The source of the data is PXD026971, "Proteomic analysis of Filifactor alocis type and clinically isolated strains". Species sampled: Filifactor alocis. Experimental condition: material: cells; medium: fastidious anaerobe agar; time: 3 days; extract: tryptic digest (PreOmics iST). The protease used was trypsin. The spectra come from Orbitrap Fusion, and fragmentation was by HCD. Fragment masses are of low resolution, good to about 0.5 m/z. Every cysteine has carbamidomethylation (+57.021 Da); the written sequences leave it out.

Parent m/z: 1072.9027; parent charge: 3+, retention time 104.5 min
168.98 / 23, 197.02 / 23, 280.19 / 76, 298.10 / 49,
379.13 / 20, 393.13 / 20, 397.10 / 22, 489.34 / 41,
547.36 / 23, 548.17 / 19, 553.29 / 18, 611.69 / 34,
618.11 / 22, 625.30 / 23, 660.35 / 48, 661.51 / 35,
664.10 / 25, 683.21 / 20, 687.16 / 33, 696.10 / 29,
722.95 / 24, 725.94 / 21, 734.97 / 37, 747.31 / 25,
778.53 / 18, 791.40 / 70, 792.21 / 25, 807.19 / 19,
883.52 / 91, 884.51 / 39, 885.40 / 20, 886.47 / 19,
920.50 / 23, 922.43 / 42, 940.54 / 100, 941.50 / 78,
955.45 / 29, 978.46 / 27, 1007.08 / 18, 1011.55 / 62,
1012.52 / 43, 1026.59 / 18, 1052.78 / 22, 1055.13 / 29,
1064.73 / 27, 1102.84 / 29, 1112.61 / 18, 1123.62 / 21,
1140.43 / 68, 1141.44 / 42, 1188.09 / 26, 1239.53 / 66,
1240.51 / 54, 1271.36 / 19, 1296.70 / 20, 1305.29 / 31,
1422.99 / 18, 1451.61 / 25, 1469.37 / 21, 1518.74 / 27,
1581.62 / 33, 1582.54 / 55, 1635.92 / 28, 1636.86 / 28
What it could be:
1) IGM(ox)TQIFDENGVM(ox)IPVTVVEAGPVVVTQIK, 90%
Mods: oxidation on M3 and oxidation on M13; Formula: C143H238N34O45S2; Calculated monoisotopic mass: 3215.6822 Da; Precursor mass error: +1.3 ppm; Matched intensity: 44%; Bond coverage: 14 of 29; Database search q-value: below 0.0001; Protein match: Large ribosomal subunit protein uL3 (rplC, D6GQ72); Residues: 9-38; Species: Filifactor alocis; Precursor neutral mass: 3215.686 Da; Stretches of unproven order: I1-Q5, E9-N10, G11-M13, P15-V18, P23-V24, T27-K30
Annotated peaks: y9 (940.54) | y8 (883.52) | y11 (1140.43) | y12 (1239.53) | y10 (1011.55) | y12 isotope (1240.51) | b6 (660.35) | y10 isotope (1012.52) | b8 (922.43) | y11 isotope (1141.44) | y4 (489.34) | y8 isotope (884.51) | b13^2+ (734.97) | b14 (1581.62) | y6 (687.16) | y16 (1635.92) | y16 isotope (1636.86) | b13-NH3 (1451.61) | b5 (547.36) | y11-NH3 (1123.62) | b7 (807.19) | y20^2+ (1026.59)